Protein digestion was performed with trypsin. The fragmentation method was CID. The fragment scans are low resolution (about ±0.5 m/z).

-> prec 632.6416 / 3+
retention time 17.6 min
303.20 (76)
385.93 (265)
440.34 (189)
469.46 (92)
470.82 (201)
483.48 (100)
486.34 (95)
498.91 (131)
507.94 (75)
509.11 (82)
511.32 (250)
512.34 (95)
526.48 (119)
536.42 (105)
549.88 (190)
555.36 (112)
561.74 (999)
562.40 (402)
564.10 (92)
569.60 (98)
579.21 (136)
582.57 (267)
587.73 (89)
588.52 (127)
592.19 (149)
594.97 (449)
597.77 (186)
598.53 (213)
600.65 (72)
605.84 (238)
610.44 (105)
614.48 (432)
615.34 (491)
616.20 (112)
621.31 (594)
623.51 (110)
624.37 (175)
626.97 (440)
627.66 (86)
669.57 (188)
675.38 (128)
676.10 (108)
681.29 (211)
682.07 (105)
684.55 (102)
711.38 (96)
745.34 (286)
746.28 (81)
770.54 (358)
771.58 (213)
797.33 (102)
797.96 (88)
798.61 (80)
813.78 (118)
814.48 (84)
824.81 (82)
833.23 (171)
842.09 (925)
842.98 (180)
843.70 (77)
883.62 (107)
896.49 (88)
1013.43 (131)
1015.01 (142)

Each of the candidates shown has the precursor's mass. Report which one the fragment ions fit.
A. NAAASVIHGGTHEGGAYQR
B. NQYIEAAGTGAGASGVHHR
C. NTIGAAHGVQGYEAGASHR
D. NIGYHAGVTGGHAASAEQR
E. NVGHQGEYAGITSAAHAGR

E, peptide NVGHQGEYAGITSAAHAGR.

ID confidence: 99%
Peak labels:
ion	m/z
y(3)	303.20
y(4)	440.34
y(5)	511.32
y(6)	582.57
y(7)	669.57
y(8)	770.54
y(9)	883.62
y(14)++	681.29
y(15)++	745.34
y(16)++	813.78
y(17)++	842.09
y(17)+++	561.74
y(18)+++	594.97
b(5)	536.42
b(10)	1013.43
b(11)++	564.10
b(12)++	614.48
b(17)++ or y(17)-H2O++	833.23
p-H2O+++	626.97
y(5) isotope	512.34
y(8) isotope	771.58